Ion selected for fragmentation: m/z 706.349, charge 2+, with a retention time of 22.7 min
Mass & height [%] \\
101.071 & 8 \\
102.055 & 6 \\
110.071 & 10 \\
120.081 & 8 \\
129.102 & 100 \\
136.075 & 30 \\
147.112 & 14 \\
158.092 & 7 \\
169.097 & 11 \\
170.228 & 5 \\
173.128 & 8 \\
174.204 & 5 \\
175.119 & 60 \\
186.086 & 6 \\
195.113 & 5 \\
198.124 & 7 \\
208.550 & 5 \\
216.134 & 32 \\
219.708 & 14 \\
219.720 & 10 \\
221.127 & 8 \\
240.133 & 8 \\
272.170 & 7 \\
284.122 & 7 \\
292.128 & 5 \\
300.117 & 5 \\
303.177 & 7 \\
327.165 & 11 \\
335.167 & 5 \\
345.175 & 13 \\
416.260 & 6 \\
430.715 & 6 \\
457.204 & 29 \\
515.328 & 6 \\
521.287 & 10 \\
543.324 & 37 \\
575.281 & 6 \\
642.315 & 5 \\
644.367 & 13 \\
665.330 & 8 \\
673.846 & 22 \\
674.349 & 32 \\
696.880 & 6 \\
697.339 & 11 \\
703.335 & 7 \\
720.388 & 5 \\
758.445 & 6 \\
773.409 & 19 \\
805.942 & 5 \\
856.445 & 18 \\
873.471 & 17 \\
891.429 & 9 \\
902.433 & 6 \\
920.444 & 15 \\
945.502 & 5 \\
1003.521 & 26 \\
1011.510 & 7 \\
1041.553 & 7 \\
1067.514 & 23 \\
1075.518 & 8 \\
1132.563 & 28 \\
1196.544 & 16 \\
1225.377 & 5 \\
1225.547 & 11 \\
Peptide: SKEFM[Oxidation]EEVIQR
ID confidence: 0.99
Formula: C60H98N16O21S; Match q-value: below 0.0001; Protein's organism: Homo sapiens; Residues the ladder does not order: S1-K2
Fragment ions: 175.119 -> y(1); 303.177 -> y(2); 416.260 -> y(3); 515.328 -> y(4); 644.367 -> y(5); 773.409 -> y(6); 920.444 -> y(7); 1067.514 -> y(8); 1196.544 -> y(9); 216.134 -> b(2); 345.175 -> b(3); 158.092 -> y(1)-NH3; 856.445 -> y(7)-CH4SO; 902.433 -> y(7)-H2O; 1003.521 -> y(8)-CH4SO; 1132.563 -> y(9)-CH4SO; 198.124 -> b(2)-H2O; 327.165 -> b(3)-H2O; 575.281 -> b(5)-CH4SO; 674.349 -> precursor-CH4SO(2+); 697.339 -> precursor-H2O(2+); 101.071 -> Q immonium; 102.055 -> E immonium; 120.081 -> F immonium

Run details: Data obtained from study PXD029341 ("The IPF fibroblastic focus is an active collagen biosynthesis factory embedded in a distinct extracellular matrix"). Species of origin: Homo sapiens. The protein sample was treated with trypsin for digestion. The measurements used Q Exactive HF as the mass spectrometer and HCD for fragmentation.